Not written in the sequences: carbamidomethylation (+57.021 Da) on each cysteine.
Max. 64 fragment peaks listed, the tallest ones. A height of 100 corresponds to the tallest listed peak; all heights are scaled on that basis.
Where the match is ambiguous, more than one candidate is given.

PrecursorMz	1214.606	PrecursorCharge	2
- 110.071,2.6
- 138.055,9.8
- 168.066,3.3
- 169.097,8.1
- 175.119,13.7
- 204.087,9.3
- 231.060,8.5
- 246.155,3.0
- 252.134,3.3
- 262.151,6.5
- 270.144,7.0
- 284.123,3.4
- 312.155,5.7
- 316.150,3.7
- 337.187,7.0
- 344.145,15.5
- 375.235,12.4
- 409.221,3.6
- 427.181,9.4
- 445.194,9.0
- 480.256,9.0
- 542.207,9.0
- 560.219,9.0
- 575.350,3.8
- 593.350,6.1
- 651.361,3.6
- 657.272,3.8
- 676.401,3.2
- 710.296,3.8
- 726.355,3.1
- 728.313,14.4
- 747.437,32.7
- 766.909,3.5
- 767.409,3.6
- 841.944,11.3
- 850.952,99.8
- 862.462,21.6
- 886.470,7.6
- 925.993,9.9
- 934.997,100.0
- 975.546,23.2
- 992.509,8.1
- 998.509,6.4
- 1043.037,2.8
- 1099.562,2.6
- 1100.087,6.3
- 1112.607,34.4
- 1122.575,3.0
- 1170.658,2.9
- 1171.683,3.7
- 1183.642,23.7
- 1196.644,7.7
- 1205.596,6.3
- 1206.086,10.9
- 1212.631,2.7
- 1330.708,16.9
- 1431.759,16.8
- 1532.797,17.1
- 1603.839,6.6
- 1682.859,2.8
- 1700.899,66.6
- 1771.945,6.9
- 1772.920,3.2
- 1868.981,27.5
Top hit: DDLTDPAPATTFAHLDATTVLSR (firm, 99%)
Modified residues: none
Explained intensity: 88%
Protein match: ATP synthase F(1) complex subunit beta, mitochondrial (ATP5F1B, P06576)
Protein positions: 365-387
Fragment assignments: 110.071 H immonium | 169.097 PA internal | 175.119 y1 | 231.060 b2 | 252.134 PAT-H2O internal | 262.151 y2 | 270.144 PAT internal | 284.123 DPA internal | 316.150 a3 | 337.187 PAPA internal | 344.145 b3 | 375.235 y3 | 427.181 b4-H2O | 445.194 b4 | 542.207 b5-H2O | 560.219 b5 | 575.350 y5 | 657.272 b6 | 676.401 y6 | 710.296 b7-H2O | 728.313 b7 | 747.437 y7 | 766.909 y14²⁺ | 767.409 y14²⁺ M+1 | 841.944 y16-H2O²⁺ | 850.952 y16²⁺ | 862.462 y8 | 886.470 y17²⁺ | 925.993 y18-H2O²⁺ | 934.997 y18²⁺ | 975.546 y9 | 992.509 y19²⁺ | 1043.037 y20²⁺ | 1112.607 y10 | 1183.642 y11 | 1205.596 parent-H2O²⁺ | 1206.086 parent-NH3²⁺ | 1330.708 y12 | 1431.759 y13 | 1532.797 y14 | 1603.839 y15 | 1700.899 y16 | 1771.945 y17 | 1868.981 y18

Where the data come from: The sample derives from Homo sapiens. The sample: material: liver tissue; method: LC-MS/MS, Q Exactive HF. The experiment used HCD for fragmentation.